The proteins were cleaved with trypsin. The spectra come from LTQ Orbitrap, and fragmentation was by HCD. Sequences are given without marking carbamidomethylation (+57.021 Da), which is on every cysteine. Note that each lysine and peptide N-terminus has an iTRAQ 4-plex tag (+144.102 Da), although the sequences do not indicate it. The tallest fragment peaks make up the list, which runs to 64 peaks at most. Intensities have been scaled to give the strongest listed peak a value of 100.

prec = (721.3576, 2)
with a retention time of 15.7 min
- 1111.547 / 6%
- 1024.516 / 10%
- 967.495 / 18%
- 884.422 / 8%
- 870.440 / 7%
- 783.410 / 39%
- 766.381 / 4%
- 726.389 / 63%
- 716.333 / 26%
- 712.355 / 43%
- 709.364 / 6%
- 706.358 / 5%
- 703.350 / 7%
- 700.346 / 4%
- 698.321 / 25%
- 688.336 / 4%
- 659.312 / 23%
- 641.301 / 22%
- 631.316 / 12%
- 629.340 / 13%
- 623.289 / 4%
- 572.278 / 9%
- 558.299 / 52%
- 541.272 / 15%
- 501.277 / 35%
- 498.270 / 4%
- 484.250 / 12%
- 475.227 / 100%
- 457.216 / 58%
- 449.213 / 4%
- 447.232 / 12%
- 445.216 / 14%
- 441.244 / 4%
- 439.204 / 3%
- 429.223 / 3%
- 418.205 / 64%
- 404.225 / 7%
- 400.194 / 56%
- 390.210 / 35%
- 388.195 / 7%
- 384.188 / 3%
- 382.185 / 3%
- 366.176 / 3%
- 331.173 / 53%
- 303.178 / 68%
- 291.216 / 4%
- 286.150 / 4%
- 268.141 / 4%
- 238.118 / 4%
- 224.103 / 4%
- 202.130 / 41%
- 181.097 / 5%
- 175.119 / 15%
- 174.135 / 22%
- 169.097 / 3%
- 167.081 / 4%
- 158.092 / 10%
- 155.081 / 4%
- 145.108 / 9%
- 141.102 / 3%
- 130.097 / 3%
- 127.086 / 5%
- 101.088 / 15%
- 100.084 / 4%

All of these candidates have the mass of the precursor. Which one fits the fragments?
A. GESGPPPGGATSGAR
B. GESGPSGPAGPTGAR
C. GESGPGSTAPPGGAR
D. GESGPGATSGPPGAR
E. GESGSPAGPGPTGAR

Chosen: B (GESGPSGPAGPTGAR). Matched b and y ions: 14 for A, 21 for B, 14 for C, 13 for D and 16 for E.

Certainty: 99%
Fragment matches: 127.09 internal GP-CO; 141.10 internal PA-CO; 145.11 whole tag; 155.08 internal GP; 158.09 y1-NH3; 169.10 internal PA; 174.14 a1; 175.12 y1; 202.13 b1; 286.15 y3-NH3; 303.18 y3; 331.17 b2; 390.21 a3; 400.19 b3-H2O; 404.23 y4; 418.21 b3; 447.23 a4; 457.22 b4-H2O; 475.23 b4; 484.25 y11^2; 501.28 y5; 541.27 y6-NH3; 558.30 y6; 572.28 b5; 629.34 y7; 631.32 a6; 641.30 b6-H2O; 659.31 b6; 688.34 a7; 698.32 b7-H2O; 709.36 y8-NH3; 712.36 p-H2O^2; 716.33 b7; 726.39 y8; 766.38 y9-NH3; 783.41 y9; 870.44 y10; 884.42 b9; 967.50 y11; 1024.52 y12; 1111.55 y13